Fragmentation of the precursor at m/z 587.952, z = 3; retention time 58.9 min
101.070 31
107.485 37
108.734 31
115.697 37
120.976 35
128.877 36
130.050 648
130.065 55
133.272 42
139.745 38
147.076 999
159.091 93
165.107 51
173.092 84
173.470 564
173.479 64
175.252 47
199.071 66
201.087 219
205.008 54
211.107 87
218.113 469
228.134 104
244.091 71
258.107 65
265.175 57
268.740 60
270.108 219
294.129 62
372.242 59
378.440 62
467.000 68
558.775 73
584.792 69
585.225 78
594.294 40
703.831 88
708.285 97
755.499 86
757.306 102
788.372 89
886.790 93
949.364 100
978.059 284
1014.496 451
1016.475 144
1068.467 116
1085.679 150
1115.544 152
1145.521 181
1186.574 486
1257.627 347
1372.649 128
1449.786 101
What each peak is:
- y1, 147.076
- y1-NH3, 130.050
- b10, 1186.574
- y2, 218.113
- b8, 1014.496
- b11, 1257.627
- y2-NH3, 201.087
- b9, 1115.544
- b12, 1372.649
- b2, 228.134
- W immonium, 159.091
- b2-NH3, 211.107
- int(TA), 173.092
- int(NE), 244.091
- b10-H2O²⁺, 584.792
- int(AAD), 258.107
- Q immonium, 101.070
Best candidate: LNEDLRSWTAADTAAQ
Posterior probability: 99%
Elemental formula: C74H116N22O28; Calculated mass: 1760.8329 Da; Matched intensity: 56%; Cleavages seen: 8 of 15; Residues whose order the peaks leave open: L1-N2, E3-W8, T13-A14

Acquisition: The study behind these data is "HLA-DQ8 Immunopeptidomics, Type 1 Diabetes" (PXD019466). This sample is of Homo sapiens origin. Sample conditions: material: B lymphoblastoid cells (EBV-transformed), HLA-DQ8 immunopurified peptides; extract: anti-HLA-DQ immunoaffinity, acid elution. Digestion protocol: none (no protease). Data were collected on Orbitrap Fusion.